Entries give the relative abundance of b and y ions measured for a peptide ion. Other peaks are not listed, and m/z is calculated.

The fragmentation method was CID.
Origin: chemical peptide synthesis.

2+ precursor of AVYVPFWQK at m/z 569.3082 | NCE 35
(171.113) 40 "b(2)"
(334.176) 280 "b(3)"
(353.190) 40 "y(5)^2"
(433.245) 390 "b(4)"
(484.255) 370 "y(7)^2"
(705.372) 999 "y(5)"
(804.440) 200 "y(6)"
(863.445) 10 "b(7)"
(967.504) 400 "y(7)"
(991.504) 30 "b(8)"

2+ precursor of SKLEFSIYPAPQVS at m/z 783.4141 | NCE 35
(430.230) 300 "y(4)"
(458.261) 30 "b(4)"
(501.267) 20 "y(5)"
(568.803) 30 "b(10)^2"
(598.320) 759 "y(6)"
(605.329) 140 "b(5)"
(617.329) 20 "b(11)^2"
(681.359) 150 "b(12)^2"
(692.361) 70 "b(6)"
(730.893) 599 "b(13)^2"
(761.383) 999 "y(7)"
(805.445) 769 "b(7)"
(874.467) 40 "y(8)"
(961.499) 140 "y(9)"
(968.509) 839 "b(8)"
(1065.562) 30 "b(9)"
(1108.567) 60 "y(10)"
(1136.599) 420 "b(10)"
(1233.651) 10 "b(11)"
(1237.610) 20 "y(11)"
(1350.694) 30 "y(12)"
(1361.710) 50 "b(12)"

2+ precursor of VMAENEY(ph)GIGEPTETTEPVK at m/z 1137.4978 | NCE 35
(343.234) 10 "y(3)"
(472.277) 10 "y(4)"
(573.324) 20 "y(5)"
(674.372) 100 "y(6)"
(803.415) 40 "y(7)"
(904.462) 10 "y(8)"
(917.311) 90 "b(7)"
(922.404) 30 "y(16)^2"
(974.333) 50 "b(8)"
(986.925) 40 "y(17)^2"
(1001.515) 999 "y(9)"
(1022.443) 60 "y(18)^2"
(1087.417) 430 "b(9)"
(1144.438) 30 "b(10)"
(1187.579) 779 "y(11)"
(1273.481) 420 "b(11)"
(1300.663) 70 "y(12)"
(1357.685) 280 "y(13)"
(1370.533) 20 "b(12)"
(1471.581) 20 "b(13)"
(1600.714) 200 "y(14)"
(1701.671) 30 "b(15)"
(1802.719) 20 "b(16)"
(1843.800) 60 "y(16)"
(1931.762) 60 "b(17)"

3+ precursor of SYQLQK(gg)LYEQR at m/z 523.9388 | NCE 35
(175.119) 10 "y(1)"
(251.103) 200 "b(2)"
(298.145) 90 "y(4)^2"
(303.178) 110 "y(2)"
(354.687) 70 "y(5)^2"
(379.161) 130 "b(3)"
(432.220) 470 "y(3)"
(475.756) 410 "y(6)^2"
(488.267) 230 "b(7)^2"
(492.245) 200 "b(4)"
(539.786) 150 "y(7)^2"
(569.798) 130 "b(8)^2"
(595.283) 879 "y(4)"
(596.328) 999 "y(8)^2"
(620.304) 170 "b(5)"
(634.320) 60 "b(9)^2"
(660.357) 889 "y(9)^2"
(708.367) 180 "y(5)"
(741.889) 50 "y(10)^2"
(862.442) 60 "b(6)"
(975.526) 50 "b(7)"

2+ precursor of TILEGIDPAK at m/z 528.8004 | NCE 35
(215.139) 230 "b(2)"
(315.203) 110 "y(3)"
(328.223) 80 "b(3)"
(421.735) 180 "y(8)^2"
(430.230) 130 "y(4)"
(457.266) 120 "b(4)"
(514.287) 30 "b(5)"
(543.314) 40 "y(5)"
(600.335) 240 "y(6)"
(627.371) 70 "b(6)"
(729.378) 240 "y(7)"
(742.398) 100 "b(7)"
(842.462) 999 "y(8)"
(910.488) 20 "b(9)"

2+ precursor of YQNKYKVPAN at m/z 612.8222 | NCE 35
(292.129) 319 "b(2)"
(301.151) 736 "y(3)"
(400.219) 250 "y(4)"
(406.172) 42 "b(3)"
(413.216) 28 "b(6)^2"
(462.751) 55 "b(7)^2"
(467.261) 347 "y(8)^2"
(511.277) 194 "b(8)^2"
(528.314) 319 "y(5)"
(531.291) 278 "y(9)^2"
(534.267) 500 "b(4)"
(546.795) 721 "b(9)^2"
(691.377) 361 "y(6)"
(697.330) 347 "b(5)"
(819.472) 83 "y(7)"
(825.425) 264 "b(6)"
(924.494) 999 "b(7)"
(933.515) 555 "y(8)"
(1092.584) 69 "b(9)"

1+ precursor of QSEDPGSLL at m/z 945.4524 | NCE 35
(460.167) 20 "b(4)"
(486.292) 949 "y(5)"
(601.319) 150 "y(6)"
(614.242) 30 "b(6)"
(701.274) 200 "b(7)"
(730.362) 30 "y(7)"
(814.358) 999 "b(8)"

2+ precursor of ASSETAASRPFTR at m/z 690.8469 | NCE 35
(246.108) 20 "b(3)"
(276.167) 40 "y(2)"
(375.151) 30 "b(4)"
(382.214) 30 "y(6)^2"
(417.733) 20 "y(7)^2"
(423.235) 50 "y(3)"
(431.207) 40 "b(9)^2"
(453.251) 70 "y(8)^2"
(476.199) 60 "b(5)"
(503.775) 999 "y(9)^2"
(520.288) 899 "y(4)"
(547.236) 60 "b(6)"
(553.267) 30 "b(11)^2"
(568.296) 40 "y(10)^2"
(611.812) 100 "y(11)^2"
(618.273) 60 "b(7)"
(655.328) 90 "y(12)^2"
(676.389) 190 "y(5)"
(705.305) 20 "b(8)"
(763.421) 30 "y(6)"
(834.458) 60 "y(7)"
(861.406) 539 "b(9)"
(905.495) 40 "y(8)"
(958.459) 10 "b(10)"
(1006.543) 50 "y(9)"
(1105.527) 70 "b(11)"
(1206.575) 230 "b(12)"

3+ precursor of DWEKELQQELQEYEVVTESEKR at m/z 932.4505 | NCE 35
(302.114) 60 "b(2)"
(303.214) 150 "y(2)"
(324.669) 10 "y(5)^2"
(375.193) 30 "y(6)^2"
(424.727) 60 "y(7)^2"
(431.156) 100 "b(3)"
(432.257) 60 "y(3)"
(465.222) 40 "b(7)^2"
(474.261) 60 "y(8)^2"
(519.289) 270 "y(4)"
(529.251) 20 "b(8)^2"
(538.783) 30 "y(9)^2"
(559.251) 40 "b(4)"
(593.772) 80 "b(9)^2"
(620.314) 90 "y(10)^2"
(648.331) 260 "y(5)"
(650.314) 110 "b(10)^2"
(684.836) 110 "y(11)^2"
(688.294) 210 "b(5)"
(714.344) 90 "b(11)^2"
(748.865) 80 "y(12)^2"
(749.379) 999 "y(6)"
(778.865) 300 "b(12)^2"
(801.378) 300 "b(6)"
(805.407) 240 "y(13)^2"
(848.447) 939 "y(7)"
(860.397) 220 "b(13)^2"
(869.928) 240 "y(14)^2"
(924.918) 40 "b(14)^2"
(947.516) 519 "y(8)"
(974.452) 130 "b(15)^2"
(997.987) 200 "y(16)^2"
(1023.986) 70 "b(16)^2"
(1054.529) 669 "y(17)^2"
(1057.495) 210 "b(8)"
(1074.510) 80 "b(17)^2"
(1076.558) 529 "y(9)"
(1119.050) 829 "y(18)^2"
(1139.031) 30 "b(18)^2"
(1183.098) 180 "y(19)^2"
(1186.537) 280 "b(9)"
(1239.622) 390 "y(10)"
(1247.069) 10 "b(20)^2"
(1247.619) 190 "y(20)^2"
(1299.622) 190 "b(10)"
(1311.116) 20 "b(21)^2"
(1368.664) 220 "y(11)"
(1427.680) 130 "b(11)"
(1496.723) 80 "y(12)"
(1556.723) 100 "b(12)"
(1609.807) 40 "y(13)"
(1719.786) 30 "b(13)"
(1848.829) 20 "b(14)"
(1947.897) 10 "b(15)"

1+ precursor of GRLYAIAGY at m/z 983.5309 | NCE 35
(310.140) 260 "y(3)"
(327.214) 80 "b(3)"
(423.224) 60 "y(4)"
(490.277) 130 "b(4)"
(494.261) 110 "y(5)"
(561.314) 350 "b(5)"
(657.324) 490 "y(6)"
(674.398) 330 "b(6)"
(745.436) 390 "b(7)"
(770.408) 10 "y(7)"
(802.457) 999 "b(8)"
(926.509) 70 "y(8)"

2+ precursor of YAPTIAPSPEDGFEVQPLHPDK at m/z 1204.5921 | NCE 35
(359.193) 50 "y(3)"
(433.208) 20 "b(4)"
(496.251) 40 "y(4)"
(546.292) 60 "b(5)"
(617.329) 130 "b(6)"
(633.828) 20 "y(11)^2"
(706.388) 170 "y(6)"
(714.382) 10 "b(7)"
(801.414) 40 "b(8)"
(804.389) 70 "y(14)^2"
(834.447) 50 "y(7)"
(847.905) 40 "y(15)^2"
(896.431) 130 "y(16)^2"
(898.467) 10 "b(9)"
(931.950) 310 "y(17)^2"
(933.515) 60 "y(8)"
(988.492) 70 "y(18)^2"
(1025.500) 30 "b(19)^2"
(1027.510) 110 "b(10)"
(1039.016) 40 "y(19)^2"
(1062.558) 50 "y(9)"
(1074.026) 20 "b(20)^2"
(1087.542) 999 "y(20)^2"
(1123.060) 60 "y(21)^2"
(1131.539) 130 "b(21)^2"
(1142.536) 200 "b(11)"
(1266.648) 480 "y(11)"
(1346.626) 40 "b(13)"
(1381.675) 70 "y(12)"
(1475.669) 40 "b(14)"
(1510.717) 20 "y(13)"
(1574.737) 60 "b(15)"
(1607.770) 190 "y(14)"
(1694.802) 80 "y(15)"
(1702.796) 90 "b(16)"
(1791.855) 899 "y(16)"
(1862.892) 300 "y(17)"
(1912.933) 20 "b(18)"
(1975.976) 20 "y(18)"